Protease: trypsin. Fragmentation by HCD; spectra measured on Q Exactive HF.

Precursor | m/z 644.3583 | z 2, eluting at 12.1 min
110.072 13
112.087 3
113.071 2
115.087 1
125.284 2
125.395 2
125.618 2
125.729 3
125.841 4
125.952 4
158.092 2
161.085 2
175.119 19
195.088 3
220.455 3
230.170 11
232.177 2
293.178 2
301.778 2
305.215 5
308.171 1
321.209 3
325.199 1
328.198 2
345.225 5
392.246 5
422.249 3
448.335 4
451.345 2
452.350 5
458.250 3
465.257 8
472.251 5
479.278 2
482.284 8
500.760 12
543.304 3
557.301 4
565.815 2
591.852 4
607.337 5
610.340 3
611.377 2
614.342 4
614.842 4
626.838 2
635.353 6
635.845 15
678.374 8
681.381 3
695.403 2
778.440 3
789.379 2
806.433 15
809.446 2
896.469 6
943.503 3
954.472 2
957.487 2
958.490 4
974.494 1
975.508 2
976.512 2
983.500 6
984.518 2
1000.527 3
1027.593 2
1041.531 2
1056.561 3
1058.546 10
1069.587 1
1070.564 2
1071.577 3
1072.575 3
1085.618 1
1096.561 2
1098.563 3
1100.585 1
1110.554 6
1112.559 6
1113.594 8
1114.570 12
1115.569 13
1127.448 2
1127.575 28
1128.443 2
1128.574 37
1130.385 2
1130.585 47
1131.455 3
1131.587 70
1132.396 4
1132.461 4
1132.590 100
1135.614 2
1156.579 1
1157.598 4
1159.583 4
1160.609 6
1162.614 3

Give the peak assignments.
y1 = 175.119; y3 = 345.225; y4 = 482.284; y5 = 610.340; y6 = 681.381; y7 = 809.446; y8 = 896.469; b1 = 392.246; b2 = 479.278; b3 = 607.337; b4 = 678.374; b5 = 806.433; b6 = 943.503; b6²⁺ = 472.251; b7 = 1000.527; b7²⁺ = 500.760; b8 = 1113.594; b8²⁺ = 557.301; y1-NH3 = 158.092; y3-NH3 = 328.198; y4-NH3 = 465.257; b7-NH3 = 983.500; b8-NH3 = 1096.561; a5 = 778.440; parent-H2O²⁺ = 635.353; parent-NH3²⁺ = 635.845; int HGL = 308.171; imm(H) = 110.072; imm(R-NH3) = 112.087; tag ion = 305.215

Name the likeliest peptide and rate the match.
[+304.2071]-SSQAQHGLR
Certainty: secure

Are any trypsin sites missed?
It has none.

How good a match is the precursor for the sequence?
Against the calculated m/z of 644.3581, the error is +0.4 ppm.